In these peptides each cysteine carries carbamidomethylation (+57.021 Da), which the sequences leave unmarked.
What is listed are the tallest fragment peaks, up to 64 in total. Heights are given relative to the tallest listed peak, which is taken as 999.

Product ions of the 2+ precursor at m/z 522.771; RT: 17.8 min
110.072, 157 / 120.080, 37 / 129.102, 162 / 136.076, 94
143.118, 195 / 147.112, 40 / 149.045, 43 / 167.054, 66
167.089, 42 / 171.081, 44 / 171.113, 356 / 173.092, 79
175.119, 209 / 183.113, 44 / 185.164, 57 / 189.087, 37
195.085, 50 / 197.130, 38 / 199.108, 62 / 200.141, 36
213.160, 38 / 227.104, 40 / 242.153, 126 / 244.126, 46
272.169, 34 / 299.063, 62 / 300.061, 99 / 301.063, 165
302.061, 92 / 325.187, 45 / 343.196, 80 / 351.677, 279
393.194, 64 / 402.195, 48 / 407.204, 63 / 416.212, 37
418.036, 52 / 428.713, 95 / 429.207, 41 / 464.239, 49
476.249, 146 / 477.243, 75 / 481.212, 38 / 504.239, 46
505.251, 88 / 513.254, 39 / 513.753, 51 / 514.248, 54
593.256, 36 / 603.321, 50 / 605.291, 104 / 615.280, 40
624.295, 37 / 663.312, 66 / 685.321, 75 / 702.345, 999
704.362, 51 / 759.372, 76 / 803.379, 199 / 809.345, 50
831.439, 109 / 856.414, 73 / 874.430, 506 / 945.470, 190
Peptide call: VAATPETAER
Match confidence: firm, 99%
Formula: C43H73N13O17
Matched intensity: 62%
Cleavages seen: 7 of 9
Measured neutral mass: 1043.527 Da
Ions assigned:
ion	m/z
y1	175.119
y4	476.249
y5	605.291
y6	702.345
y6^2	351.677
y7	803.379
y7^2	402.195
y8	874.430
y9	945.470
b2	171.113
b3	242.153
b4	343.196
y6-NH3	685.321
y7-H2O^2	393.194
y8-H2O	856.414
y8-H2O^2	428.713
y8-NH3^2	429.207
y9-H2O^2	464.239
b4-H2O	325.187
a2	143.118
precursor-NH3^2	514.248
int AT	173.092
int TP	199.108
int PE	227.104

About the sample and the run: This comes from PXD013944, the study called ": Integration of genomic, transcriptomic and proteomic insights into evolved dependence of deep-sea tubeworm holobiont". The sample: organism: Paraescarpia echinospica with endosymbiont; material: trophosome; setting: deep-sea cold seep. Peptides were produced with trypsin as the protease. Recorded on LTQ Orbitrap.